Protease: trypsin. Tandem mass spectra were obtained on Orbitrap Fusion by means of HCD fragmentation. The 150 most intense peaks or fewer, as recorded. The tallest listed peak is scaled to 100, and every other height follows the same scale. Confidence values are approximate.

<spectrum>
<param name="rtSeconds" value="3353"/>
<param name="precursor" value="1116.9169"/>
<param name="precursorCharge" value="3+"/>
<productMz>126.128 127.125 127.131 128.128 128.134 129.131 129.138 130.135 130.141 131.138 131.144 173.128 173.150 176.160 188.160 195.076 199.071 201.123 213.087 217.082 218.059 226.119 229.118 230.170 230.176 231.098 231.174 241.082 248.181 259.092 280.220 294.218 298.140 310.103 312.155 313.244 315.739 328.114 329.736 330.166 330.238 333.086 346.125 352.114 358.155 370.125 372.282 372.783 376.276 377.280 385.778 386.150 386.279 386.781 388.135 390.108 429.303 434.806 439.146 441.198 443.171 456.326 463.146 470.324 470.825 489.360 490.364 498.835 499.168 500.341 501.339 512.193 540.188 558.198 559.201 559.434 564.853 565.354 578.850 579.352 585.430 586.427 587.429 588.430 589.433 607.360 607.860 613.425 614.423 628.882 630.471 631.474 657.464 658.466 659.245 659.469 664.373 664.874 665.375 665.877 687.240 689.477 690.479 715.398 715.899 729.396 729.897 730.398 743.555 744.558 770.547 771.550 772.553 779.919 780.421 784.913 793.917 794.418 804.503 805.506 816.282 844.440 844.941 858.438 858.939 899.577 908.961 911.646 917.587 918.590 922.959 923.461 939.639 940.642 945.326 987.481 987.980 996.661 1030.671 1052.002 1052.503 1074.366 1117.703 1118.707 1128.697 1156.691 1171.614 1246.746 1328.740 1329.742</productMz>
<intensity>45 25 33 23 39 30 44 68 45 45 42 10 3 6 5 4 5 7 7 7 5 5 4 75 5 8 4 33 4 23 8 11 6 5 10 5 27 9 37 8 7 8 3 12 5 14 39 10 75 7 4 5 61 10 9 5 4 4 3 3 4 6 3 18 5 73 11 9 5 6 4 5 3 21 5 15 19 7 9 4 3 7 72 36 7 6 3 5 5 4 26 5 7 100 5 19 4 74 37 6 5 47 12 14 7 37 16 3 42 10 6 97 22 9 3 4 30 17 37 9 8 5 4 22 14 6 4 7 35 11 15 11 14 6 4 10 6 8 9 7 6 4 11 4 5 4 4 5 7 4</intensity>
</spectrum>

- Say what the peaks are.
  376.276 (y1); 489.360 (y2); 689.477 (y4); 804.503 (y5); 917.587 (y6); 1030.671 (y7); 1246.746 (y9); 587.429 (b1); 294.218 (b1++); 658.466 (b2); 329.736 (b2++); 771.550 (b3); 386.279 (b3++); 434.806 (b4++); 939.639 (b5); 470.324 (b5++); 996.661 (b6); 498.835 (b6++); 1156.691 (b7); 578.850 (b7++); 607.360 (b8++); 1328.740 (b9); 664.874 (b9++); 729.396 (b10++); 793.917 (b11++); 858.438 (b12++); 922.959 (b13++); 987.481 (b14++); 1052.002 (b15++); 899.577 (y6-H2O); 784.913 (b11-H2O++); 559.434 (a1); 630.471 (a2); 743.555 (a3); 911.646 (a5); 1128.697 (a7); 173.128 (int. SI-CO); 199.071 (int. ES-H2O); 201.123 (int. SI); 217.082 (int. ES); 218.059 (int. GC[+57.0215]); 226.119 (int. PAG); 229.118 (int. LD); 231.098 (int. EE-CO); 241.082 (int. EE-H2O); 259.092 (int. EE); 312.155 (int. ESI-H2O); 328.114 (int. EES-H2O); 330.166 (int. ESI); 333.086 (int. C[+57.0215]GD); 346.125 (int. EES); 370.125 (int. EEE-H2O); 386.150 (int. PAGC[+57.0215]); 388.135 (int. EEE); 390.108 (int. GC[+57.0215]GD); 443.171 (int. PAGC[+57.0215]G); 558.198 (int. PAGC[+57.0215]GD); 230.170 (tag ion); 126.128 (reporter); 127.125 (reporter); 127.131 (reporter); 128.128 (reporter); 128.134 (reporter); 129.131 (reporter); 129.138 (reporter); 130.135 (reporter); 130.141 (reporter); 131.138 (reporter); 131.144 (reporter); 231.174 (tag ion isotope); 330.238 (b2++ isotope); 377.280 (y1 isotope); 386.781 (b3++ isotope); 470.825 (b5++ isotope); 490.364 (y2 isotope); 559.201 (int. PAGC[+57.0215]GD isotope); 579.352 (b7++ isotope); 588.430 (b1 isotope); 589.433 (b1 2nd isotope); 607.860 (b8++ isotope); 631.474 (a2 isotope); 659.469 (b2 isotope); 665.375 (b9++ isotope); 665.877 (b9++ 2nd isotope); 690.479 (y4 isotope); 729.897 (b10++ isotope); 730.398 (b10++ 2nd isotope); 744.558 (a3 isotope); 772.553 (b3 isotope); 794.418 (b11++ isotope); 805.506 (y5 isotope); 858.939 (b12++ isotope); 918.590 (y6 isotope); 923.461 (b13++ isotope); 940.642 (b5 isotope); 987.980 (b14++ isotope); 1052.503 (b15++ isotope); 1329.742 (b9 isotope)

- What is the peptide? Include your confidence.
  [+229.1629]-K[+229.1629]AIPAGC[+57.0215]GDEEEEEEESILDTVLK[+229.1629] [99%]

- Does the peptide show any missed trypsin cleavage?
  Missed sites: 1, after K1.

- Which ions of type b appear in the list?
  b1, b2, b3, b4, b5, b6, b7, b8, b9, b10, b11, b12, b13, b14 and b15.

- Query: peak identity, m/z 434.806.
  The ion b4++ accounts for m/z 434.806: the first 4 residues (KAIP), charge 2+.